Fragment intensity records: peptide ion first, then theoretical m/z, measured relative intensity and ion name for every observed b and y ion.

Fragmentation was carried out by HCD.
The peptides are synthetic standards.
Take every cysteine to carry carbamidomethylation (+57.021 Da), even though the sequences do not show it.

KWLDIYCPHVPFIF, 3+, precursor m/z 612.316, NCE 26
peak 778.8896 100 b(12)²⁺
peak 835.4316 95 b(13)²⁺
peak 166.0863 77 y(1)
peak 656.8290 23 b(10)²⁺
peak 279.1703 7 y(2)
peak 607.2948 7 b(9)²⁺
peak 705.3553 5 b(11)²⁺
peak 1312.6506 5 b(10)
peak 656.3766 3 b(5)
peak 819.4399 2 b(6)
peak 543.2925 1 b(4)
peak 979.4706 1 b(7)

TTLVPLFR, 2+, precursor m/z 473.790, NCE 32
peak 532.3242 100 y(4)
peak 744.4767 46 y(6)
peak 631.3926 26 y(5)
peak 203.1026 16 b(2)
peak 316.1867 11 b(3)
peak 175.1190 9 y(1)
peak 266.6657 9 y(4)²⁺
peak 845.5244 3 y(7)
peak 322.1874 2 y(2)
peak 435.2714 2 y(3)

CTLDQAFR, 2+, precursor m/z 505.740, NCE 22
peak 749.3940 100 y(6)
peak 636.3100 66 y(5)
peak 262.0856 54 b(2)
peak 521.2831 28 y(4)
peak 393.2245 17 y(3)
peak 322.1874 16 y(2)
peak 850.4418 15 y(7)
peak 175.1190 13 y(1)
peak 490.1966 13 b(4)
peak 375.1697 10 b(3)
peak 425.7245 3 y(7)²⁺
peak 689.2923 3 b(6)
peak 836.3607 2 b(7)

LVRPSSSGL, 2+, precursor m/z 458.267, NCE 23
peak 784.4312 100 b(8)
peak 727.4097 76 b(7)
peak 189.1234 57 y(2)
peak 703.3734 56 y(7)
peak 369.2609 43 b(3)
peak 547.2722 41 y(6)
peak 132.1019 38 y(1)
peak 640.3777 28 b(6)
peak 392.7192 19 b(8)²⁺
peak 213.1598 15 b(2)
peak 276.1554 13 y(3)
peak 802.4418 13 y(8)
peak 553.3456 9 b(5)
peak 364.2085 4 b(7)²⁺
peak 363.1874 3 y(4)
peak 320.6925 1 b(6)²⁺

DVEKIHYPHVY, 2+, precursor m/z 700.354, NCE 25
peak 609.8170 100 b(10)²⁺
peak 560.2827 51 b(9)²⁺
peak 515.2612 35 y(4)
peak 885.4465 23 b(7)
peak 678.3246 19 y(5)
peak 815.3835 18 y(6)
peak 593.3062 17 y(9)²⁺
peak 722.3832 17 b(6)
peak 585.3243 15 b(5)
peak 928.4676 14 y(7)
peak 642.8404 12 y(10)²⁺
peak 418.2085 10 y(3)
peak 281.1496 9 y(2)
peak 528.7849 9 y(8)²⁺
peak 182.0812 7 y(1)
peak 215.1026 6 b(2)
peak 1119.5582 6 b(9)
peak 344.1452 5 b(3)
peak 472.2402 5 b(4)
peak 1056.5625 5 y(8)
peak 1185.6051 4 y(9)
peak 982.4993 3 b(8)

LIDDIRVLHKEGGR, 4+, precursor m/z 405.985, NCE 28
peak 465.5881 100 y(12)³⁺
peak 503.2828 88 y(13)³⁺
peak 388.9035 60 y(10)³⁺
peak 418.2045 19 y(4)
peak 546.2994 12 y(5)
peak 273.6534 11 y(5)²⁺
peak 427.2458 9 y(11)³⁺
peak 697.8786 9 y(12)²⁺
peak 289.1619 7 y(3)
peak 227.1754 6 b(2)
peak 342.1828 6 y(6)²⁺
peak 175.1190 5 y(1)
peak 582.8516 5 y(10)²⁺
peak 640.3651 4 y(11)²⁺
peak 457.2293 2 b(4)
peak 683.3583 2 y(6)
peak 825.4828 2 b(7)

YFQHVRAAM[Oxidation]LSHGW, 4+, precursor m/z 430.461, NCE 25
peak 519.2578 100 y(13)³⁺
peak 640.8195 38 y(11)²⁺
peak 487.2538 20 b(8)²⁺
peak 262.1186 16 y(2)
peak 560.7715 15 b(9)²⁺
peak 572.2900 14 y(10)²⁺
peak 427.5487 12 y(11)³⁺
peak 486.2096 12 y(4)
peak 205.0972 11 y(1)
peak 470.2349 10 y(12)³⁺
peak 374.1834 9 b(9)³⁺
peak 599.2936 9 y(5)
peak 522.7558 8 y(9)²⁺
peak 399.1775 6 y(3)
peak 486.5751 6 b(12)³⁺
peak 311.1390 4 b(2)
peak 325.1716 4 b(8)³⁺
peak 451.7352 3 b(7)²⁺
peak 505.5822 3 b(13)³⁺
peak 704.8488 3 y(12)²⁺
peak 288.6319 2 b(4)²⁺
peak 576.2565 2 b(4)
peak 617.3135 2 b(10)²⁺
peak 660.8295 2 b(11)²⁺
peak 746.3290 1 y(6)

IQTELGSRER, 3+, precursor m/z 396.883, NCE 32
peak 474.2489 100 y(8)²⁺
peak 538.2782 57 y(9)²⁺
peak 359.2037 28 y(6)²⁺
peak 175.1190 16 y(1)
peak 423.7250 13 y(7)²⁺
peak 242.1499 6 b(2)
peak 302.6617 6 y(5)²⁺
peak 604.3162 6 y(5)
peak 717.4002 5 y(6)
peak 304.1616 3 y(2)
peak 443.2431 3 b(8)²⁺
peak 846.4428 3 y(7)
peak 947.4905 1 y(8)

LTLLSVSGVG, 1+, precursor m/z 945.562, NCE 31
peak 328.2231 100 b(3)
peak 215.1390 60 b(2)
peak 441.3072 48 b(4)
peak 528.3392 38 b(5)
peak 319.1612 25 y(4)
peak 627.4076 18 b(6)
peak 771.4611 15 b(8)
peak 505.2617 12 y(6)
peak 714.4396 12 b(7)
peak 618.3457 10 y(7)
peak 232.1292 8 y(3)
peak 175.1077 5 y(2)
peak 418.2296 5 y(5)
peak 870.5295 5 b(9)